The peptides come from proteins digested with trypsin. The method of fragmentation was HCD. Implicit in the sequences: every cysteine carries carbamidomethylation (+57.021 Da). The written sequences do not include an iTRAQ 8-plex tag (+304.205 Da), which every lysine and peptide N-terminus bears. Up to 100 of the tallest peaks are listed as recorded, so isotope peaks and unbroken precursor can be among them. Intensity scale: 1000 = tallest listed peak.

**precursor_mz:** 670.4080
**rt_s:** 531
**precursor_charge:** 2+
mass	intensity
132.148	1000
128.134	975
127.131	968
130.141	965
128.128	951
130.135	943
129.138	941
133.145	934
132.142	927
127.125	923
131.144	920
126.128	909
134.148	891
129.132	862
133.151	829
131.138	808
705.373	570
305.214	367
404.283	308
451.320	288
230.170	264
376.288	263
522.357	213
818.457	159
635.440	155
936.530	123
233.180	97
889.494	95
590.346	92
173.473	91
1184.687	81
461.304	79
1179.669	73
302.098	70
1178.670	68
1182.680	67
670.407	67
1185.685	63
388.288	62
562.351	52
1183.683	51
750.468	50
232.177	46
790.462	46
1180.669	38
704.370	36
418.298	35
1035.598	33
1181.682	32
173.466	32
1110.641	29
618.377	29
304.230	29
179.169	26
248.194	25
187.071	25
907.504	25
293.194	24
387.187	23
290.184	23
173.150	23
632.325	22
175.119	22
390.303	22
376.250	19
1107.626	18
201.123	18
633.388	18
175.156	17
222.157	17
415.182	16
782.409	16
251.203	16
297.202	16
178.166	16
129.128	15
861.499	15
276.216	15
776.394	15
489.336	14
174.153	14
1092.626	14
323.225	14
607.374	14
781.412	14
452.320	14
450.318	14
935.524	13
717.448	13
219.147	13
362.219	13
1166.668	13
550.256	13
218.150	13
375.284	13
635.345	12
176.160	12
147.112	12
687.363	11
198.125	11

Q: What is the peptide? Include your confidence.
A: VGEDIAK
ID confidence: 0.99

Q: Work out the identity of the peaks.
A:
451.320  y1
522.357  y2
635.440  y3
750.468  y4
936.530  y6
404.283  b1
461.304  b2
590.346  b3
705.373  b4
818.457  b5
889.494  b6
861.499  y5-H2O
687.363  b4-H2O
376.288  a1
562.351  a3
790.462  a5
670.407  p²⁺
305.214  intact tag
452.320  y1 M+1

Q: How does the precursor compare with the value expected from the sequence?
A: Error in ppm: +3.4 (calculated m/z 670.4057).

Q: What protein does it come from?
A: Large ribosomal subunit protein uL11A (RPL12A, P0CX53), residues 42 to 48.

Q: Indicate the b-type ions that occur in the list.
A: b1, b2, b3, b4, b5 and b6.